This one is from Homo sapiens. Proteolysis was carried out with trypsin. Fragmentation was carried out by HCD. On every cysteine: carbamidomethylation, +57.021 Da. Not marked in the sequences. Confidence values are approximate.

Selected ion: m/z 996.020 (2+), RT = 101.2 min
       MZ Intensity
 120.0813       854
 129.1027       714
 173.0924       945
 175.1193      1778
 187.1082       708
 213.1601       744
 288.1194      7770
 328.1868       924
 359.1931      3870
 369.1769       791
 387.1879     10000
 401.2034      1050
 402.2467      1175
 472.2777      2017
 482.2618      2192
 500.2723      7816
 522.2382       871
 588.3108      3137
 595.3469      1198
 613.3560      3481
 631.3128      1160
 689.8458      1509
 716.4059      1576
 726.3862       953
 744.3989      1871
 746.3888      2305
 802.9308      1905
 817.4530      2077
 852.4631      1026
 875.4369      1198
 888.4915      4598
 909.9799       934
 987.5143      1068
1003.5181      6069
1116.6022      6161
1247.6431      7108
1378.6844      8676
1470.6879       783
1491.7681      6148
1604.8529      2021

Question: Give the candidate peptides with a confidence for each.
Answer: TADVIIMMLDATKGEVQR, 0.99

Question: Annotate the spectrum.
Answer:
173.0924 b2
175.1193 y1
213.1601 int(VI)
288.1194 b3
328.1868 int(DVI)
359.1931 a4
369.1769 b4-H2O
387.1879 b4
401.2034 int(LDAT)
402.2467 y3
472.2777 a5
482.2618 b5-H2O
500.2723 b5
588.3108 y5
595.3469 b6-H2O
613.3560 b6
689.8458 y12²⁺
716.4059 y6
726.3862 b7-H2O
744.3989 b7
746.3888 y13²⁺
802.9308 y14²⁺
817.4530 y7
852.4631 y15²⁺
875.4369 b8
888.4915 y8
909.9799 y16²⁺
987.5143 parent-NH3²⁺
1003.5181 y9
1116.6022 y10
1247.6431 y11
1378.6844 y12
1491.7681 y13
1604.8529 y14

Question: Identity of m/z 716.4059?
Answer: m/z 716.4059 is labelled y6, which refers to the last 6 residues (KGEVQR), charge 1+.